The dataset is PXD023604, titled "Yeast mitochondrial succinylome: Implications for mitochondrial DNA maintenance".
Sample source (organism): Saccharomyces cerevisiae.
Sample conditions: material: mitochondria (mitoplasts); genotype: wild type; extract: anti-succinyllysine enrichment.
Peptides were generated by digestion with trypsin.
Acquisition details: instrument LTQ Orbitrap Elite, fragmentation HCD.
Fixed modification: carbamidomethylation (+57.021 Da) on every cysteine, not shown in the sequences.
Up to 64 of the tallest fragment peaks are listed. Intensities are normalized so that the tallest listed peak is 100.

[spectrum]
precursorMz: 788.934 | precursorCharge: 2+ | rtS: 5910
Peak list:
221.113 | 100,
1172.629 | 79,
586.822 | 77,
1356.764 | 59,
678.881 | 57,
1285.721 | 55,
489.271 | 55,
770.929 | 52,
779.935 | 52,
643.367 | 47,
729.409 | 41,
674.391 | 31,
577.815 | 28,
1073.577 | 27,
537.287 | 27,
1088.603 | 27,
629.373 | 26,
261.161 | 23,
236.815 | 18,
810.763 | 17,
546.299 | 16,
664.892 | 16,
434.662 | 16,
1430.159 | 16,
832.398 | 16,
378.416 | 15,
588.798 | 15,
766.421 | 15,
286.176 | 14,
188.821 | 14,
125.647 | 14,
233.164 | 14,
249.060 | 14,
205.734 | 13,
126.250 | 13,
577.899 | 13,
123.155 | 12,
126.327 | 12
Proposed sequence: FLK[+100.0160]GKPNSTVLATT, probability 90%
Calculated monoisotopic mass: 1575.8508 Da
Share of listed intensity explained: 72%
Bonds covered: 9 of 13
Organism: Saccharomyces cerevisiae
Order not fixed by the main ion series: F1-L2, P6-T9
Peaks accounted for:
y2+	221.113
a2+	233.164
b2+	261.161
internal LAT	286.176
b3+	489.271
b9++	537.287
b4+	546.299
b10-H2O++	577.815
b10++	586.822
b11++	643.367
b5+	674.391
b12++	678.881
b13++	729.409
precursor-H2O++	779.935
b9+	1073.577
y11+	1088.603
b10+	1172.629
b11+	1285.721
b12+	1356.764